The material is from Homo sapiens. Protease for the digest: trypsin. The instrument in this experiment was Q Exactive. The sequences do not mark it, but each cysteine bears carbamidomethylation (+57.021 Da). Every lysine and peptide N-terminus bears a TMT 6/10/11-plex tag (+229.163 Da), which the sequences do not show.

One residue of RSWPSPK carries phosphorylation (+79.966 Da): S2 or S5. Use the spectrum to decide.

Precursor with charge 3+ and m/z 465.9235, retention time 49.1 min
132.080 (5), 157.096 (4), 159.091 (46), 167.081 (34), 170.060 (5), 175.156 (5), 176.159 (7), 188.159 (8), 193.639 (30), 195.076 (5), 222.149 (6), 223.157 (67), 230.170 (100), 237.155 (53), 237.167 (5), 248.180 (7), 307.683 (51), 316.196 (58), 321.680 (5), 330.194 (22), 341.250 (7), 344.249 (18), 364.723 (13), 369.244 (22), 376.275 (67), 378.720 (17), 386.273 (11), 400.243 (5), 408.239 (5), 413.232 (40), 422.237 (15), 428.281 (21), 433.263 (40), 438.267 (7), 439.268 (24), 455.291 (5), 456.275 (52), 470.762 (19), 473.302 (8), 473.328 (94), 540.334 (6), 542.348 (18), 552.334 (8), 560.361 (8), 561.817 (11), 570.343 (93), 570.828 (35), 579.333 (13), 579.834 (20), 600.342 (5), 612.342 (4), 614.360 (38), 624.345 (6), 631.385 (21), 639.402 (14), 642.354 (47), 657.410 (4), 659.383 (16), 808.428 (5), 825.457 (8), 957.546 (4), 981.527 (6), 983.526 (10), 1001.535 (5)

Localized to S5: RSWPS[Phospho]PK. Compatible with b2^2 at 237.155, b3^2 at 330.194 and b4^2 at 378.720: S5. Not compatible: S2.

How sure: near certain
Assigned peaks: 159.091 imm. W, 193.639 b1^2, 230.170 intact tag, 237.155 b2^2, 237.167 y2^2, 321.680 b3-NH3^2, 330.194 b3^2, 376.275 y1, 378.720 b4^2, 386.273 b1, 413.232 b5-H3PO4^2, 433.263 parent-H3PO4^3, 455.291 b2-H2O, 456.275 b2-NH3, 473.302 b2, 473.328 y2, 542.348 y3-H3PO4, 631.385 a3, 639.402 y4-H3PO4, 642.354 b3-NH3, 659.383 b3, 825.457 b5-H3PO4